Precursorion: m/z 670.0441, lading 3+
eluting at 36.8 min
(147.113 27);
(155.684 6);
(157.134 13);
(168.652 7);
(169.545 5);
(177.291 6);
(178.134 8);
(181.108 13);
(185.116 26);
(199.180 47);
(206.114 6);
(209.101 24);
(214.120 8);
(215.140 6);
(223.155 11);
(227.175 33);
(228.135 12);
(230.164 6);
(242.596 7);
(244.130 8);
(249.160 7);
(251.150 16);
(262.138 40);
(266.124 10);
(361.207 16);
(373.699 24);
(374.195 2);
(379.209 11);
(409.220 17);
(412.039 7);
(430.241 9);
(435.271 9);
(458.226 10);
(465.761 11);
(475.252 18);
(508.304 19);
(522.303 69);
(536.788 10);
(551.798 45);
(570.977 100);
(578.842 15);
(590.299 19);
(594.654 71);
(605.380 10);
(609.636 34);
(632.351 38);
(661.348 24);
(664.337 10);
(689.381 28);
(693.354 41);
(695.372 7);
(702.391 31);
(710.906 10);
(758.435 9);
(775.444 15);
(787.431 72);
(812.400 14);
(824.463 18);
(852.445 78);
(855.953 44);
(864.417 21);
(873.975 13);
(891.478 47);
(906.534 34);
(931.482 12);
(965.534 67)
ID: ILAHGITSLHLYTLNVDK 99%
Mods: none
Formula: C92H150N24O26
Precursor mass error: -2.4 ppm
Intensity explained: 73%
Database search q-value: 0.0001
Neutral mass: 2007.110 Da
Ion assignments:
| m/z | ion |
|---|---|
| 147.113 | y1 |
| 262.138 | y2 |
| 361.207 | y3 |
| 181.108 | y3(2+) |
| 475.252 | y4 |
| 689.381 | y6 |
| 852.445 | y7 |
| 965.534 | y8 |
| 551.798 | y9(2+) |
| 787.431 | y14(2+) |
| 855.953 | y15(2+) |
| 570.977 | y15(3+) |
| 891.478 | y16(2+) |
| 594.654 | y16(3+) |
| 632.351 | y17(3+) |
| 227.175 | b2 |
| 435.271 | b4 |
| 605.380 | b6 |
| 906.534 | b9 |
| 522.303 | b10(2+) |
| 578.842 | b11(2+) |
| 710.906 | b13(2+) |
| 824.463 | b15(2+) |
| 244.130 | y2-H2O |
| 458.226 | y4-NH3 |
| 775.444 | b8-H2O |
| 758.435 | b14-H2O(2+) |
| 199.180 | a2 |
| 209.101 | internal-AH |
| 214.120 | internal-NV |
| 215.140 | internal-IT |
| 223.155 | internal-LH-CO |
| 228.135 | internal-LN |
| 251.150 | internal-LH |
| 266.124 | internal-AHG |
| 379.209 | internal-LAHG |
| 409.220 | internal-HGIT |

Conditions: The sample was sourced from Arabidopsis thaliana. Recorded for this sample: strain: PSB-D; material: cell suspension culture. Enzymatic digestion was performed using trypsin. Acquisition instrument: Q Exactive.